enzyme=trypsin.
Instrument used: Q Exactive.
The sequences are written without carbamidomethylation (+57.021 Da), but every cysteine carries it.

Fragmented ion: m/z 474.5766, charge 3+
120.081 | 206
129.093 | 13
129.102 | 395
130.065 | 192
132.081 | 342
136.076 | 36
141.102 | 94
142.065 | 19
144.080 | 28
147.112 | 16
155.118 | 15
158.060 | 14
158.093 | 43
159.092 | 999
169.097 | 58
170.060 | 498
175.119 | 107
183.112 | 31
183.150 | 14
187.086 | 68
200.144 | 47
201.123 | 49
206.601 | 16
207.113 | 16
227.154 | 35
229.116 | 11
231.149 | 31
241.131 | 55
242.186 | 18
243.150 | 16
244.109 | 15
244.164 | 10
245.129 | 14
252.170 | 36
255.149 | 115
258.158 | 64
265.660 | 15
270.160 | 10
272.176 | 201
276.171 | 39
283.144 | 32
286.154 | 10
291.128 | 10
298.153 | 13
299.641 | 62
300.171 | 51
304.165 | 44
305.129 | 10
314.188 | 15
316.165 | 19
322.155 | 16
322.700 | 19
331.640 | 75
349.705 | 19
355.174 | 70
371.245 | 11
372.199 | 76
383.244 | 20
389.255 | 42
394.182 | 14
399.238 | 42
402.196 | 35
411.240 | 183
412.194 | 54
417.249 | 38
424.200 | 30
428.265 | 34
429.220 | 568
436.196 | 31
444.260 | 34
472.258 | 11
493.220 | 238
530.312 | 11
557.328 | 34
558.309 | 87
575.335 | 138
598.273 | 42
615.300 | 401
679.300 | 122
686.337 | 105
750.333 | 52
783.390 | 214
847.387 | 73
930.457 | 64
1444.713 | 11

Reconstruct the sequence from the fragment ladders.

Given a precursor m/z of 474.5766 and a charge of 3+, the neutral mass equals 1420.708 Da.

Reading the y ions from the C-terminus, with water plus a proton (19.018) as the start:
y1 175.119: +156.101 = R
y2 322.155: +147.036 = M(+15.99)
y3 436.196: +114.041 = N
y4 493.220: +57.024 = G
y5 679.300: +186.080 = W
y6 750.333: +71.033 = A
y7 847.387: +97.054 = P
MH+ exceeds the last y ion by 574.33, corresponding to an unresolved gap

b ladder, starting at 1.007 for a proton, read from the N-terminus:
b2 300.171: +299.164 = a mass that would fit L/I + W
b3 428.265: +128.094 = K
b4 575.335: +147.070 = F

Sequence with mass gaps: [299.164 Da]KFPAWGNM(+15.99)R.

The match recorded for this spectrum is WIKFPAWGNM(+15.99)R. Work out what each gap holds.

- WI: calculated 299.163, observed 299.164
Its calculated mass is 1420.707 Da, and the precursor gives 1420.708.

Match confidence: 99%
Ion assignments:
  159.09 immonium W
  429.22 y(4)-CH4SO
  615.30 b(10)-H2O²⁺
  493.22 y(4)
  783.39 y(7)-CH4SO
  120.08 immonium F
  272.18 a(2)
  411.24 b(3)-NH3
  575.34 b(4)
  679.30 y(5)
  175.12 y(1)
  686.34 y(6)-CH4SO
  141.10 int. PA-CO
  558.31 b(4)-NH3
  372.20 y(3)-CH4SO
  331.64 y(5)-NH3²⁺
  847.39 y(7)
  355.17 int. PAW
  930.46 y(8)-CH4SO
  258.16 y(2)-CH4SO
  169.10 int. PA
  750.33 y(6)
  300.17 b(2)
  158.09 y(1)-NH3
  389.26 int. IKF
  276.17 int. KF
  428.27 b(3)
  444.26 int. KFPA
  557.33 b(4)-H2O
  436.20 y(3)
  424.20 y(7)²⁺
  316.17 int. FPA
  242.19 int. IK
  322.16 y(2)
  244.11 int. WG
  245.13 int. FP
  305.13 y(2)-NH3